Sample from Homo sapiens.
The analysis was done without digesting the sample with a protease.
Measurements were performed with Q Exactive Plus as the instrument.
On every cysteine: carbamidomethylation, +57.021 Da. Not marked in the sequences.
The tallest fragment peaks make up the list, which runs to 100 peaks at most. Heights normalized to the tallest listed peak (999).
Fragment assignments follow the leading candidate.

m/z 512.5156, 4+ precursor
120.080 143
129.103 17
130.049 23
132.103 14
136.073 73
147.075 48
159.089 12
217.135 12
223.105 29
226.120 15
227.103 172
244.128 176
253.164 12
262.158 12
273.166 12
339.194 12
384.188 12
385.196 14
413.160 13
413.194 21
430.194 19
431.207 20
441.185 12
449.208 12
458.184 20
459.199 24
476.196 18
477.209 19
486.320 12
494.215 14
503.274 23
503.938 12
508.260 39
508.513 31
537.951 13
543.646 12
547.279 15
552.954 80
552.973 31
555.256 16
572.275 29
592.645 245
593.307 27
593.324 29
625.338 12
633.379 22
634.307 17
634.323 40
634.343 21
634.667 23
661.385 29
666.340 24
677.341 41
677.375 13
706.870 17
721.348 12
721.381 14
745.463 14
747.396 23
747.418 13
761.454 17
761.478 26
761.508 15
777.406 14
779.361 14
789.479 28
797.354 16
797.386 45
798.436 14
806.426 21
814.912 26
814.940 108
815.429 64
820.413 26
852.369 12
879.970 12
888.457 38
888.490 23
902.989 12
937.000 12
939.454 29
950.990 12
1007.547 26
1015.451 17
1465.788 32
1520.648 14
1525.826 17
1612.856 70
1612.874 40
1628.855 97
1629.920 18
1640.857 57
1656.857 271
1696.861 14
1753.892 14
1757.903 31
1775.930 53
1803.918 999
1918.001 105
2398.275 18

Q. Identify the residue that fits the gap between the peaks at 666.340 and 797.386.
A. The distance between the peaks is 131.046, which fits the residue mass of methionine (M), 131.040.

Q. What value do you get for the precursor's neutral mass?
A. From (m/z − 1.00728) × 4 we get 2046.033 Da.

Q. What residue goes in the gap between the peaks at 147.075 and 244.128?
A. The gap equals 97.053 and corresponds to proline (P), which has a residue mass of 97.053.

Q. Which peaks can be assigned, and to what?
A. 147.075: y1 +Q; 244.128: y2 +P; 666.340: b5; 797.386: b6 +M; 1015.451: b8 +SM; 572.275: b9^2 +K; 706.870: b11^2 +IR; 503.938: b12^3 +P; 1656.857: b13 +F; 552.954: b13^3; 1803.918: b14 +F; 950.990: b15^2 +P; 634.323: b15^3; 130.049: y1-NH3; 226.120: y2-H2O; 227.103: y2-NH3; 779.361: b6-H2O; 820.413: b13-NH3^2; 223.105: a2; 1628.855: a13; 1775.930: a14; 508.260: parent-NH3^4; 503.274: internal SMRK; 120.080: imm. F; 136.073: imm. Y; 508.513: parent-NH3^4 isotope

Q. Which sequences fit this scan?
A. YSMRKMSMKIRPFFPQ - 99%